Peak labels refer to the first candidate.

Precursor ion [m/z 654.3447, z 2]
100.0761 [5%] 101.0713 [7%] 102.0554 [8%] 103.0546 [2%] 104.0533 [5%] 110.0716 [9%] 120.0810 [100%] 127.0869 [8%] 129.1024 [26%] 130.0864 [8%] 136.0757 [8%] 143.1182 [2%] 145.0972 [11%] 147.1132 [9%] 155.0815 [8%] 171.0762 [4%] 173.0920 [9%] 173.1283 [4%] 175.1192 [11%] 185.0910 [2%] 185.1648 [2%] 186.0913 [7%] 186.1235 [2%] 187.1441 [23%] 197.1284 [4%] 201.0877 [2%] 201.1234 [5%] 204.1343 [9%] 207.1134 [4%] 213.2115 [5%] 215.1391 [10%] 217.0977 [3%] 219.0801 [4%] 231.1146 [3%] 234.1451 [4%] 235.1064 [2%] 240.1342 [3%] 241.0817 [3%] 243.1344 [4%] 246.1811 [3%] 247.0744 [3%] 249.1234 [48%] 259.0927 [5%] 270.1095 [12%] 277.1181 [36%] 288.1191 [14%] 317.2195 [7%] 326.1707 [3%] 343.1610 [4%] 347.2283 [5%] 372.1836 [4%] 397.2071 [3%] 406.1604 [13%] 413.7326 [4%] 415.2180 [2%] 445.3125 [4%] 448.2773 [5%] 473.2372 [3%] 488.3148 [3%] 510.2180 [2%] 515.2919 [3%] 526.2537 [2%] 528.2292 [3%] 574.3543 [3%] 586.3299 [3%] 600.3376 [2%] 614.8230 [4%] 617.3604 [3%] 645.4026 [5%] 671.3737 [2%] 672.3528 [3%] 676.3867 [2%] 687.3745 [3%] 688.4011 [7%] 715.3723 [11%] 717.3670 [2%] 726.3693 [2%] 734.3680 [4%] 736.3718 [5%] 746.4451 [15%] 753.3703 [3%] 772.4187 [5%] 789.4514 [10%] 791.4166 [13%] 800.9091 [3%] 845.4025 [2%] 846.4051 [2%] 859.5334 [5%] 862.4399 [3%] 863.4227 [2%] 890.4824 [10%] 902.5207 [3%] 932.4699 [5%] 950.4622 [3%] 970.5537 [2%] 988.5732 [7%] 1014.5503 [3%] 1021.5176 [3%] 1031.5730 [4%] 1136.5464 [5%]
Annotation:
120.0810 → Imm-F
249.1234 → a2
277.1181 → b2
129.1024 → y1-H2O
406.1604 → b3
789.4514 → y7
147.1132 → y1
204.1343 → y2
102.0554 → Imm-E
130.0864 → y1-NH3
317.2195 → y3
688.4011 → y6
772.4187 → y7-NH3
1031.5730 → y9
617.3604 → y5
902.5207 → y8
488.3148 → y4
1014.5503 → y9-NH3
473.2372 → internal TAEK[Carbamyl]
186.1235 → y2-H2O
671.3737 → y6-NH3
415.2180 → internal ELTA
600.3376 → y5-NH3
Peptide candidates:
* FEELTAEK[Carbamyl]LGK | highly likely, 90%
Calculated monoisotopic mass: 1306.6769 Da
Mass error: -1.6 ppm
Matched intensity: 45%
Cleavages seen: 9 of 10
Residues the ladder does not order: F1-E2

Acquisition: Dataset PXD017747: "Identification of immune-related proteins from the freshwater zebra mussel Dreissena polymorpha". The origin of the sample is Dreissena polymorpha. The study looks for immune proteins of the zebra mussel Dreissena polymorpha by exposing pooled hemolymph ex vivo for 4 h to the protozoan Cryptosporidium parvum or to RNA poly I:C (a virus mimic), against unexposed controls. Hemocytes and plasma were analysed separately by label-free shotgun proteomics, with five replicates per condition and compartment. Digestion of the proteins employed trypsin. Mass spectrometer used: Q Exactive HF.